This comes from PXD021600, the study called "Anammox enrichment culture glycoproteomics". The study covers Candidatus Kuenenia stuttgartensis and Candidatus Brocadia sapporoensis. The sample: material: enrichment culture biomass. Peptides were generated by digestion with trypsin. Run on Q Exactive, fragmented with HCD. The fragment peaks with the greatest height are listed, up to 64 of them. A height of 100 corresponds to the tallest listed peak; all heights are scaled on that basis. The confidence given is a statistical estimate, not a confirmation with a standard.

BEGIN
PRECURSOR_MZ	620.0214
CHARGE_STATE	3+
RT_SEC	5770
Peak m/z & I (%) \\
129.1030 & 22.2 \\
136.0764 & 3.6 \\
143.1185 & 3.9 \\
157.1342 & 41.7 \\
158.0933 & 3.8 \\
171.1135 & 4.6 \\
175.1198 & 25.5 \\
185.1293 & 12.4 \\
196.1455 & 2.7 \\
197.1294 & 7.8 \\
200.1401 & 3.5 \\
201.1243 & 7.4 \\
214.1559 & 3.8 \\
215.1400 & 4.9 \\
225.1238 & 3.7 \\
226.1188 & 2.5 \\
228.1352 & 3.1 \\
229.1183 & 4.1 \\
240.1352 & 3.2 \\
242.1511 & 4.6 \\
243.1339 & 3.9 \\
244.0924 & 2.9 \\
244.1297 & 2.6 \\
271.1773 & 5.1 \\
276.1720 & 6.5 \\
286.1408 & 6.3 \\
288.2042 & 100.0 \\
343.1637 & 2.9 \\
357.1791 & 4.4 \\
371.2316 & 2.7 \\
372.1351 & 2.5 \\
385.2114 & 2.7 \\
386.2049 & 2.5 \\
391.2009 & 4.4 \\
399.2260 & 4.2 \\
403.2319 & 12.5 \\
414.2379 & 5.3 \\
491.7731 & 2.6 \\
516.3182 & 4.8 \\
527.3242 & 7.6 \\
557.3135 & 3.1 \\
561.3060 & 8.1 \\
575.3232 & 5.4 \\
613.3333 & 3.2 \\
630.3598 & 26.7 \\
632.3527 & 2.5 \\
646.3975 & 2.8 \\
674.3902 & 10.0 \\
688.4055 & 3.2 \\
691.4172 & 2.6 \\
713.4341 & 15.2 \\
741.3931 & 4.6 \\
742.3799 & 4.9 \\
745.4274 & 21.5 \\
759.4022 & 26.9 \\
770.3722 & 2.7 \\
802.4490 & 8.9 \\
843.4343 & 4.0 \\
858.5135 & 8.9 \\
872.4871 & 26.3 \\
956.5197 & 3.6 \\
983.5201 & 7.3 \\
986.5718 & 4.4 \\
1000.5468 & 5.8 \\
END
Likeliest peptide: AIFKDLGIQLENIDIR (0.99)
Modified residues: none | Calculated monoisotopic mass: 1857.0360 Da | Matched intensity: 79% | Bonds covered: 12 of 15 | Precursor neutral mass: 1857.042 Da
Assigned peaks: 288.2042 [y_2] | 157.1342 [a_2] | 759.4022 [y_6] | 630.3598 [y_5] | 872.4871 [y_7] | 175.1198 [y_1] | 745.4274 [b_7] | 403.2319 [y_3] | 185.1293 [b_2] | 858.5135 [b_8] | 201.1243 [internal-DL-CO] | 983.5201 [y_8-NH3] | 276.1720 [internal-FK] | 286.1408 [internal-DLG] | 1000.5468 [y_8] | 575.3232 [b_5] | 414.2379 [internal-KDLG] | 271.1773 [y_2-NH3] | 215.1400 [internal-LE-CO] | 742.3799 [y_6-NH3] | 516.3182 [y_4] | 171.1135 [internal-LG] | 242.1511 [internal-IQ] | 741.3931 [y_6-H2O] | 357.1791 [internal-LEN] | 986.5718 [b_9] | 391.2009 [internal-FKD] | 399.2260 [internal-DLGI] | 229.1183 [internal-DL] | 243.1339 [internal-LE] | 143.1185 [internal-LG-CO] | 214.1559 [internal-IQ-CO] | 158.0933 [y_1-NH3] | 225.1238 [internal-LE-H2O] | 200.1401 [internal-NI-CO] | 613.3333 [y_5-NH3] | 688.4055 [b_6] | 557.3135 [y_9²⁺] | 228.1352 [internal-NI] | 343.1637 [internal-NID] | 244.0924 [internal-EN] | 491.7731 [y_8-H2O²⁺] | 244.1297 [internal-KD] | 386.2049 [y_3-NH3]